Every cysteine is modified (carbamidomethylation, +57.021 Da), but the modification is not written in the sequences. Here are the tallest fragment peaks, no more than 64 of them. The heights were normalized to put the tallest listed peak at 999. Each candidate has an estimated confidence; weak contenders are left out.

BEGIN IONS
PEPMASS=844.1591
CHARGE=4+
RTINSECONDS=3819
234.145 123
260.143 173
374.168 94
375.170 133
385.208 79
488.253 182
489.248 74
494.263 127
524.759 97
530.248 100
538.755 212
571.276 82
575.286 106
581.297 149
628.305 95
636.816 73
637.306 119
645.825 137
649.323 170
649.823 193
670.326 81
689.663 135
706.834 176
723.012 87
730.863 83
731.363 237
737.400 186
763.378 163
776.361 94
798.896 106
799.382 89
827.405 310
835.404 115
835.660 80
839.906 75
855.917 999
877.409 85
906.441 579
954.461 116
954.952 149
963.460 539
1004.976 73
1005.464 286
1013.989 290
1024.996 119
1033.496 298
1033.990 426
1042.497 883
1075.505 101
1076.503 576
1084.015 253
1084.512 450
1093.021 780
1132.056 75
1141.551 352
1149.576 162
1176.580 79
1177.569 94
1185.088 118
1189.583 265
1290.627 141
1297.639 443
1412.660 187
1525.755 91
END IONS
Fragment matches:
mz,ion
234.15,y2
494.26,y4
581.30,y5
737.40,y6
1141.55,y10
571.28,y10 2+
1297.64,y12
649.32,y12 2+
1412.66,y13
706.83,y13 2+
1525.76,y14
763.38,y14 2+
798.90,y15 2+
827.41,y16 2+
855.92,y17 2+
906.44,y18 2+
963.46,y19 2+
1013.99,y20 2+
1042.50,y21 2+
1093.02,y22 2+
1149.58,y23 2+
1185.09,y24 2+
260.14,b2
375.17,b3
488.25,b4
575.29,b5
776.36,b7
877.41,b8
1005.46,b9
1076.50,b10
538.76,b10 2+
1189.58,b11
1290.63,b12
645.83,b12 2+
835.40,y7-NH3
954.46,y19-H2O 2+
954.95,y19-NH3 2+
1004.98,y20-H2O 2+
1033.50,y21-H2O 2+
1033.99,y21-NH3 2+
1084.02,y22-H2O 2+
1084.51,y22-NH3 2+
1176.58,y24-NH3 2+
530.25,b10-NH3 2+
636.82,b12-H2O 2+
637.31,b12-NH3 2+
839.91,precursor-NH3 4+
374.17,internal TGTN
385.21,internal IDGV
649.82,y12 2+ isotope
Sequences that fit:
1. MKDLSSNTQALTGTNTGGAIDGVSTTDRSPYSK, probability 0.99
Modified residues: none | Molecular formula: C138H229N41O55S | Theoretical neutral mass: 3372.6103 Da | Share of listed intensity explained: 89% | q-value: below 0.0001 | Protein match: Ferrienterobactin receptor (fepA, P05825) | Species: Escherichia coli | Precursor neutral mass: 3372.607 Da | Order not shown by the fragments: M1-K2, S6-N7, G22-V23, S24-D27, P30-Y31, S32-K33

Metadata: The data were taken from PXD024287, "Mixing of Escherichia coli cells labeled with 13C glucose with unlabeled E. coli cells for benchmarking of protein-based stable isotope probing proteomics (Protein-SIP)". Sample: Escherichia coli. Benchmark for protein-based stable isotope probing (Protein-SIP) algorithms. Escherichia coli was grown to near-complete labeling on M9 glucose in which 1% or 10% of the glucose was single-carbon (13C2) or fully labeled (13C1-6) 13C glucose, in triplicate cultures. Labeled cells were then mixed with unlabeled cells at fixed ratios (50% to 99% unlabeled) to test quantification of partial labeling. Conditions of this sample: strain: K-12; material: cell pellet; medium: M9 minimal medium with glucose. Peptides were generated by digestion with trypsin. Acquired on Q Exactive Plus with HCD.